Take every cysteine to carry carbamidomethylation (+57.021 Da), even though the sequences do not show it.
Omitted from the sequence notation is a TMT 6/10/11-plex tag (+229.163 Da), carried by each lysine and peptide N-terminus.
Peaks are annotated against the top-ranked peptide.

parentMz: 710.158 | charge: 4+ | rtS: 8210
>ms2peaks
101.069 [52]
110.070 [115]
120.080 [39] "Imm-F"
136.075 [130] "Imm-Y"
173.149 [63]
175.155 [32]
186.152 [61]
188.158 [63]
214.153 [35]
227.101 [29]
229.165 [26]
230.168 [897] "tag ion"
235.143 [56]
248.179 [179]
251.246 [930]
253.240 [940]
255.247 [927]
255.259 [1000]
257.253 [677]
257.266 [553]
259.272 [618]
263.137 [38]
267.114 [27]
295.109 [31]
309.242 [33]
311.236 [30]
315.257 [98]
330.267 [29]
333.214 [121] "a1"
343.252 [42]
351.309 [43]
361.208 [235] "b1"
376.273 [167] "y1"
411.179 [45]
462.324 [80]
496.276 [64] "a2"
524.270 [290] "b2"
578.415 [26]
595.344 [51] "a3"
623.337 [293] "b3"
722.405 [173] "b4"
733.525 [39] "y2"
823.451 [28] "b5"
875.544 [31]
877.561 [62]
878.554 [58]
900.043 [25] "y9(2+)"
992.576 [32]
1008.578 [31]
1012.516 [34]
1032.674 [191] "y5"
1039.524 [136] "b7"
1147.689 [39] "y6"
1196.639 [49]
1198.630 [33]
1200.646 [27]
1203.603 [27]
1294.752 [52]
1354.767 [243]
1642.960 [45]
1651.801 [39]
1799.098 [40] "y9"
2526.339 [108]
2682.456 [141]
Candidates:
* MYVVTTDFKFDGELKK, 99%
Modified residues: only the fixed ones; Formula: C121[13C]16H217N23[15N]4O34S; Calculated mass: 2836.6220 Da; Intensity explained: 27%; Cleavages seen: 10 of 15; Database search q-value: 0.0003; Stretches of unproven order: T6-D7, F8-F10, G12-L14

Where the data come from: The sample derives from Mytilus galloprovincialis. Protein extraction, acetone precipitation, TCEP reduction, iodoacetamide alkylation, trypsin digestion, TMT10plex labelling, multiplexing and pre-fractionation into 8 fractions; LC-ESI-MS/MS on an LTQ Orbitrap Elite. Recorded for this sample: material: oocytes; multiplexed conditions: seawater control, DMSO 1.5 M, ethylene glycol 1.5 M, each cryoprotectant with flash freezing or monitored slow freezing; fraction: 7. Protein digestion was performed with trypsin. Tandem mass spectra were obtained on LTQ Orbitrap Elite.